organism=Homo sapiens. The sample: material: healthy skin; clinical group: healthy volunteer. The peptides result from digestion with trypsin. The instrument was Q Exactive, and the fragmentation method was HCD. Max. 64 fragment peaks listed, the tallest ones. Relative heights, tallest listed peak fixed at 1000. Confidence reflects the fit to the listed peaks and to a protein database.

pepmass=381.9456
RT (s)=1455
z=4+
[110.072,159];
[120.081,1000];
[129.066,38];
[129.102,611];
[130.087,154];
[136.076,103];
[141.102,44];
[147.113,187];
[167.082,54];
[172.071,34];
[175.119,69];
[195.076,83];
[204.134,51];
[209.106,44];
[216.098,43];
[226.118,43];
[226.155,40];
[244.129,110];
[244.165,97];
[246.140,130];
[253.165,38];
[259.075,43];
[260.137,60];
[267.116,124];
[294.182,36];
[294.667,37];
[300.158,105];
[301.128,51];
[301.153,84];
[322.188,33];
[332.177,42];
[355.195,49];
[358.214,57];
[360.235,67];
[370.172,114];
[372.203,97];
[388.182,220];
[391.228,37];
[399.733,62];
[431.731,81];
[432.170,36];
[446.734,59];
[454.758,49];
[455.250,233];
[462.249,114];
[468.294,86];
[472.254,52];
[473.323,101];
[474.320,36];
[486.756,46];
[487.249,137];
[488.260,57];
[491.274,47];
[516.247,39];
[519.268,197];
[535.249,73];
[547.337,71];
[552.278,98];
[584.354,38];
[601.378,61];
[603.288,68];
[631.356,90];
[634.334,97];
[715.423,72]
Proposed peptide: KDSGFQM(ox)NQLRGK
Match probability: 99%
PTMs: oxidation on M7 | Error: +1.2 ppm | Backbone bonds with an ion: 10 of 12 | Protein: Serotransferrin (TF, P02787) | Protein positions: 122-134 | Order not shown by the fragments: K1-D2, S3-G4
Annotated peaks: imm(F) 120.081, y1-H2O 129.102, y1-NH3 130.087, y1 147.113, y2 204.134, b2-H2O 226.118, b2 244.129, y6^2 358.214, y3 360.235, b4-H2O 370.172, b4 388.182, y7-CH4SO^2 399.733, y7^2 431.731, y4 473.323, y8-NH3^2 487.249, b5 535.249, y5-NH3 584.354, y5 601.378, y6 715.423